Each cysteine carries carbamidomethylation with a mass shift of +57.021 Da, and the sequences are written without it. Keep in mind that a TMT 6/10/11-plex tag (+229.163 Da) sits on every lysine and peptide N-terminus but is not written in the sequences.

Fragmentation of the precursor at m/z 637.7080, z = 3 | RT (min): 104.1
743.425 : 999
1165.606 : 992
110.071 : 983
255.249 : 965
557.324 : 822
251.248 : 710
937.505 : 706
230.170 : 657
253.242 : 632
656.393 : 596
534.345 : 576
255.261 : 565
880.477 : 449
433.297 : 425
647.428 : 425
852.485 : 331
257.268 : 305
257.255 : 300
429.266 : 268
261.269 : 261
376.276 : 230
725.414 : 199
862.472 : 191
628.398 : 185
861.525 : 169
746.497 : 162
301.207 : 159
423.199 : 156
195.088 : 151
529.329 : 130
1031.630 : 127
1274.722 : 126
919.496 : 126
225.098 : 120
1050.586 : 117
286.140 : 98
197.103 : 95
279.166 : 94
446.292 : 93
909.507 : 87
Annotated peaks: H immonium (110.071) | HG internal (195.088) | SH-CO internal (197.103) | SH internal (225.098) | tag ion (230.170) | GLD internal (286.140) | b1 (301.207) | y1 (376.276) | HGLD internal (423.199) | b2 (429.266) | y2 (433.297) | a3 (529.329) | y3 (534.345) | b3 (557.324) | a4 (628.398) | y4 (647.428) | b4 (656.393) | b5-H2O (725.414) | b5 (743.425) | y5 (746.497) | a6 (852.485) | y6 (861.525) | b6-H2O (862.472) | b6 (880.477) | a7 (909.507) | b7-H2O (919.496) | b7 (937.505) | y8 (1031.630) | b8 (1050.586) | b9 (1165.606)
Call: AQQVSHGLDVLTGK
Posterior probability: 99%
Also possible: none
Modified residues: only the fixed ones; Molecular formula: C78[13C]8H145N21[15N]2O25; Precursor mass error: +1.6 ppm; Bond coverage: 13 of 13; Protein match: Vinculin (A0A3Q2EI91); Residues: 353-366; Order not fixed by the main ion series: none

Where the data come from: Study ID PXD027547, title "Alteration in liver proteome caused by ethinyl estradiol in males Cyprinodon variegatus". The biological material was derived from Cyprinodon variegatus. Sample details: run type: fraction series; material: liver; sex: male; TMT mix: 5 ethinyl estradiol 100 ng/L pools and 5 solvent control (DMSO) pools; time: 7 days exposure. Digestion of the proteins employed trypsin. MS/MS acquired on LTQ Orbitrap Elite.